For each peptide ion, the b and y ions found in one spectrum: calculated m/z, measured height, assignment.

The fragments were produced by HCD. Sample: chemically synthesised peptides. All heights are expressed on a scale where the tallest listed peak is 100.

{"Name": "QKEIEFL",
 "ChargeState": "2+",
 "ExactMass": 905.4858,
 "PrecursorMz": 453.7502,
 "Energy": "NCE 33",
 "mz": [132.102, 257.161, 279.170, 314.669, 386.203, 388.203, 499.287, 628.330, 775.398, 778.435],
 "intensity": [100, 6, 50, 2, 15, 2, 4, 18, 7, 3],
 "ann": ["y(1)", "b(2)", "y(2)", "b(5)++", "b(3)", "b(6)++", "b(4)", "b(5)", "b(6)", "y(6)"]}

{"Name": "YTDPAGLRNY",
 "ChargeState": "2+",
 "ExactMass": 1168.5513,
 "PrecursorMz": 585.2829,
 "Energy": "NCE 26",
 "mz": [182.081, 265.118, 296.124, 380.145, 395.714, 452.225, 453.227, 477.198, 494.746, 503.751, 548.235, 565.309, 622.331, 693.368, 718.341, 790.421, 874.442, 905.448, 988.485, 1006.495],
 "intensity": [3, 25, 2, 21, 50, 6, 22, 2, 2, 2, 3, 4, 21, 13, 2, 100, 2, 46, 1, 11],
 "ann": ["y(1)", "b(2)", "y(2)", "b(3)", "y(7)++", "y(3)", "y(8)++", "b(4)", "b(9)++", "y(9)++", "b(5)", "y(4)", "y(5)", "y(6)", "b(7)", "y(7)", "b(8)", "y(8)", "b(9)", "y(9)"]}

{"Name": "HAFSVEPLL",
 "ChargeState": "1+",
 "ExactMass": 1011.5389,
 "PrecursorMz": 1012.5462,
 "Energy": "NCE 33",
 "mz": [209.103, 245.186, 342.239, 356.172, 443.204, 471.281, 542.272, 671.315, 768.367, 881.452],
 "intensity": [100, 7, 21, 42, 29, 2, 25, 65, 5, 7],
 "ann": ["b(2)", "y(2)", "y(3)", "b(3)", "b(4)", "y(4)", "b(5)", "b(6)", "b(7)", "b(8)"]}